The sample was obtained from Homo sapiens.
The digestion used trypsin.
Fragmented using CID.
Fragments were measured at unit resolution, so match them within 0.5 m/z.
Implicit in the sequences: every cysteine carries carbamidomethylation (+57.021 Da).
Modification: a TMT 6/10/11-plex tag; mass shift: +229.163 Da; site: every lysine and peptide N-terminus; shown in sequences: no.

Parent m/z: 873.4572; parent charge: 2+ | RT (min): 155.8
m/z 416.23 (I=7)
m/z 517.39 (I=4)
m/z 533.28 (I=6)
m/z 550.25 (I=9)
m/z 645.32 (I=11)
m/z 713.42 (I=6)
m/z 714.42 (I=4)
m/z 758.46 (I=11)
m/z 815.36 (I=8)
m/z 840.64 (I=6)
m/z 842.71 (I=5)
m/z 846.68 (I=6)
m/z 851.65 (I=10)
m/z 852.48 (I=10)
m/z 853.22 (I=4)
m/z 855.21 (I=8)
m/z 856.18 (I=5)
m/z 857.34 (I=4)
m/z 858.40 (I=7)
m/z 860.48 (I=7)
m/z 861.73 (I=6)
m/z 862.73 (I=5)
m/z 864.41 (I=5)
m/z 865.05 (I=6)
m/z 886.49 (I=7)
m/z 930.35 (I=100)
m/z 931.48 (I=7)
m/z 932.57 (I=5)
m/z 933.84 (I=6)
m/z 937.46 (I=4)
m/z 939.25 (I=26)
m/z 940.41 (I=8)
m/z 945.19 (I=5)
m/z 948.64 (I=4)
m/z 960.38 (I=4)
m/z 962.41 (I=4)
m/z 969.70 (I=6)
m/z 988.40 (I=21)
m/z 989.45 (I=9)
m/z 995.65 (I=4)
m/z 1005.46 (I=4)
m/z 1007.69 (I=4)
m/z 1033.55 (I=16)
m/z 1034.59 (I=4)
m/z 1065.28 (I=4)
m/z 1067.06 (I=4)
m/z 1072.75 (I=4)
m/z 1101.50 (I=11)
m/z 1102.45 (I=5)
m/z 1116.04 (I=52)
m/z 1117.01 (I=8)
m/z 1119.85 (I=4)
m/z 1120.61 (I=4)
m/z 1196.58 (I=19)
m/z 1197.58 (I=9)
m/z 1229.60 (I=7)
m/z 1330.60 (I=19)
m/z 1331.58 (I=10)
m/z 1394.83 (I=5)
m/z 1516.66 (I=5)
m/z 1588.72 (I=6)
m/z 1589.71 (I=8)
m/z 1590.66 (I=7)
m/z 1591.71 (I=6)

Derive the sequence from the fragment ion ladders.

Precursor (2+) at m/z 873.4572: neutral mass 1744.900 Da.

y ladder as read from the C-terminus, with water plus a proton (19.018) as the base:
y? 550.25: +531.23 = residues not identified by this step
y? 713.42: +163.17 = Y
y? 860.48: +147.06 = F
y? 988.40: +127.92 = a mass that would fit Q, or A + G
y? 1101.50: +113.10 = L/I
y? 1229.60: +128.10 = Q
y? 1330.60: +101.00 = T
From the last y ion up to MH+: 415.31 = W with the terminal +229.16

b fragments, read from the N-terminus, starting with one proton (1.007):
b1 416.23: +415.22 = W with the terminal +229.16
b2 517.39: +101.16 = T
b3 645.32: +127.93 = Q
b4 758.46: +113.14 = L/I
b5 815.36: +56.90 = G
b6 886.49: +71.13 = A
b7 1033.55: +147.06 = F
b8 1196.58: +163.03 = Y
The last b ion falls 531.32 short of MH+ minus water, which corresponds to residues not identified by this step

These singly charged ions give only part of the sequence: WTQLGAFY[531.23 Da]. I and L are not distinguished.

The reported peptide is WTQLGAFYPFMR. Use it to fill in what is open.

PFMR accounts for the 531.23 gap (calc. 531.263).
Whole peptide: calculated 1744.896 Da, measured 1744.900.

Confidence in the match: firm, 99%
Annotated peaks: 416.23 = b1 | 517.39 = b2 | 533.28 = y4-17 | 550.25 = y4 | 645.32 = b3 | 713.42 = y5 | 758.46 = b4 | 815.36 = b5 | 860.48 = y6 | 864.41 = precursor-18^2 | 886.49 = b6 | 988.40 = y8 | 989.45 = y8 isotope | 1033.55 = b7 | 1034.59 = b7 isotope | 1101.50 = y9 | 1102.45 = y9 isotope | 1196.58 = b8 | 1197.58 = b8 isotope | 1229.60 = y10 | 1330.60 = y11 | 1331.58 = y11 isotope